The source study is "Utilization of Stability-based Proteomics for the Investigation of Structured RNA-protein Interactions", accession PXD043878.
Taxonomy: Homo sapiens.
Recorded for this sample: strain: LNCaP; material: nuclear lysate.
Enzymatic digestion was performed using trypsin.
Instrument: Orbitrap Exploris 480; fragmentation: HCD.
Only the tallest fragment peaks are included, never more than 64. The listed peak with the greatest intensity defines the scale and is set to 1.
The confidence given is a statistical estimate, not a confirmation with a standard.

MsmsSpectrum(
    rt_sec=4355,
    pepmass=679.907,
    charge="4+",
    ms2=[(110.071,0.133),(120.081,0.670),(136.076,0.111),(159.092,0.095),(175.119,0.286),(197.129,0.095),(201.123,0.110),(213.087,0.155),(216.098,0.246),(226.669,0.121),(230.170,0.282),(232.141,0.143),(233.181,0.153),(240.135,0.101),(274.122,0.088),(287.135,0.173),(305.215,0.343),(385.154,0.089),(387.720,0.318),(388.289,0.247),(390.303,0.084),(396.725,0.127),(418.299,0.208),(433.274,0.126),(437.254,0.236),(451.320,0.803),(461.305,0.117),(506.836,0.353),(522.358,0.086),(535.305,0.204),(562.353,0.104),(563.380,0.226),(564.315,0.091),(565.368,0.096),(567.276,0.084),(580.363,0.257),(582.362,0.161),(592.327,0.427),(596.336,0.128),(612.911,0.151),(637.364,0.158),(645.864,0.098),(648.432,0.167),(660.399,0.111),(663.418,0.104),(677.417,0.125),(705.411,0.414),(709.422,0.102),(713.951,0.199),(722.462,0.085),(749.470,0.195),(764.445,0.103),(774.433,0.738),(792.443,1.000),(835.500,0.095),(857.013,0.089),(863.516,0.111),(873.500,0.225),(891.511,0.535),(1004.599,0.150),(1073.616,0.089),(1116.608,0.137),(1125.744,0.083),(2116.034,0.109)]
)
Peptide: [TMTpro]-TEGLSVLSQAMAVIK[TMTpro]EK[TMTpro]
Confidence: very high
Other contenders: -
Matched intensity: 58%; Bond coverage: 14 of 16; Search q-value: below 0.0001; Protein: Eukaryotic translation initiation factor 2 subunit 1 (EIF2S1, P05198); Organism: Homo sapiens
Annotation: y1 = 451.320, y2 = 580.363, y3++ = 506.836, y4 = 1125.744, y4++ = 563.380, y5++ = 612.911, y6++ = 648.432, y7++ = 713.951, y8++ = 749.470, y10++ = 857.013, b2 = 535.305, b3 = 592.327, b4 = 705.411, b5 = 792.443, b6 = 891.511, b7 = 1004.599, y2-H2O = 562.353, b5-H2O = 774.433, b6-H2O = 873.500, b8-H2O = 1073.616, a4 = 677.417, a5 = 764.445, a6 = 863.516, internal-LS = 201.123, internal-SQ = 216.098, internal-AMA = 274.122, internal-SQA = 287.135, tag ion = 305.215